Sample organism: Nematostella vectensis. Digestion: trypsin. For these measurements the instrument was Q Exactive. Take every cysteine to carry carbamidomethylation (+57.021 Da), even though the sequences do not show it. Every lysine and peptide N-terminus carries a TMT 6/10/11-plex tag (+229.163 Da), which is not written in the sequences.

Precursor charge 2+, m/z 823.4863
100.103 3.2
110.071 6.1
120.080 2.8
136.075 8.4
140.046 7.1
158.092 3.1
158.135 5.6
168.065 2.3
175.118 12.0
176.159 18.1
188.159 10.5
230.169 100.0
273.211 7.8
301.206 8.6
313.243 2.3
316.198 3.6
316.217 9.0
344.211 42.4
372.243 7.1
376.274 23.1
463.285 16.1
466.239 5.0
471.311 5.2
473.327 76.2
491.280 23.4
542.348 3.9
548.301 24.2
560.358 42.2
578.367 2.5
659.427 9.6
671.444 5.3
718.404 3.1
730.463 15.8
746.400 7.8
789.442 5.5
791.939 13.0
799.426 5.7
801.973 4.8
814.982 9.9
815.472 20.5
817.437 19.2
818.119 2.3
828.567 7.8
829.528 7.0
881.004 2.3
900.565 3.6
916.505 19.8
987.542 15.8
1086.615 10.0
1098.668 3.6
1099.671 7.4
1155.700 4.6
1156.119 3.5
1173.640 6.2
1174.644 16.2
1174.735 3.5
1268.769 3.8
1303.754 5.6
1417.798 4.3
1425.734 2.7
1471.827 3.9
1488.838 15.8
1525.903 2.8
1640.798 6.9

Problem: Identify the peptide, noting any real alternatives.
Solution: NFGPTAVAVSPK [0.99]

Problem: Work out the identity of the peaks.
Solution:
F immonium	120.080
tag ion	230.169
a1	316.217
b1	344.211
y1	376.274
a2	463.285
y2	473.327
b2	491.280
y3-18	542.348
b3	548.301
y3	560.358
y4	659.427
a5	718.404
y5	730.463
b5	746.400
a6	789.442
b6-18	799.426
b6	817.437
y6	829.528
y7	900.565
b7	916.505
b8	987.542
b9	1086.615
y9	1098.668
b10	1173.640